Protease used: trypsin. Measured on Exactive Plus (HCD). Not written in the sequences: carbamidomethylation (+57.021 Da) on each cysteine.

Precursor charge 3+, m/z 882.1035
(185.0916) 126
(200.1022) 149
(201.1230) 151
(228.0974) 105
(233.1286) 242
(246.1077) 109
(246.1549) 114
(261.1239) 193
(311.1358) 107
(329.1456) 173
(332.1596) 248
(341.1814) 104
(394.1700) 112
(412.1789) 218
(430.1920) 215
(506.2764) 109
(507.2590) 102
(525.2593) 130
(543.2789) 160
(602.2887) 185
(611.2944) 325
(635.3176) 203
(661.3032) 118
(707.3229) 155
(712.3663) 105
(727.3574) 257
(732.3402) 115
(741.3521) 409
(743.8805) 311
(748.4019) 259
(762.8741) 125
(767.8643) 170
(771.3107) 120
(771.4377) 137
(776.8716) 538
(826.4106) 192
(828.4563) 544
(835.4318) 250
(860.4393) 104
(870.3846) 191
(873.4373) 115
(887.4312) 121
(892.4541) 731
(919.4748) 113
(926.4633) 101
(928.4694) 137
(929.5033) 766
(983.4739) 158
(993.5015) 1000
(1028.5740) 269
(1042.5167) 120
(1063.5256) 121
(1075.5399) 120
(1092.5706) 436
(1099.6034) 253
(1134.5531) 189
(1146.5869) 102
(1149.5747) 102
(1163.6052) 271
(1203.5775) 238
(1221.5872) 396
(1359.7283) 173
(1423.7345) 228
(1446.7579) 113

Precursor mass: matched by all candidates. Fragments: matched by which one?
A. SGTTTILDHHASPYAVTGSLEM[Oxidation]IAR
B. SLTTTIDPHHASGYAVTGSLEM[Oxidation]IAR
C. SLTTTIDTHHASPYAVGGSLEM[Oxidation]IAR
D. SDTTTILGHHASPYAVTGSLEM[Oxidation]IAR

A
Tally of matched b and y ions: 23 for A, 13 for B, 7 for C and 20 for D.

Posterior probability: 0.99
What each peak is: 993.5015 -> y_9, 929.5033 -> y_9-CH4SO, 892.4541 -> y_8, 828.4563 -> y_8-CH4SO, 776.8716 -> b_15++, 1092.5706 -> y_10, 741.3521 -> b_14++, 1221.5872 -> b_12, 611.2944 -> b_12++, 1163.6052 -> y_11, 1028.5740 -> y_10-CH4SO, 748.4019 -> y_6, 1099.6034 -> y_11-CH4SO, 835.4318 -> y_7, 332.1596 -> int PYA, 233.1286 -> int PY-CO, 1203.5775 -> b_12-H2O, 1423.7345 -> y_13, 430.1920 -> b_5-H2O, 635.3176 -> y_5, 261.1239 -> int PY, 826.4106 -> b_16++, 1134.5531 -> b_11, 602.2887 -> b_12-H2O++, 329.1456 -> b_4-H2O, 1359.7283 -> y_13-CH4SO, 767.8643 -> b_15-H2O++, 543.2789 -> b_6-H2O, 201.1230 -> int VT, 928.4694 -> y_17++, 771.4377 -> y_7-CH4SO, 185.0916 -> int SP, 1063.5256 -> b_10, 1075.5399 -> y_10-NH3, 1042.5167 -> y_19++, 732.3402 -> b_14-H2O++, 246.1549 -> y_2, 1446.7579 -> y_14-CH4SO, 506.2764 -> y_4, 246.1077 -> b_3, 712.3663 -> y_13++, 228.0974 -> b_3-H2O, 1149.5747 -> y_21++, 1146.5869 -> y_11-NH3, 926.4633 -> b_9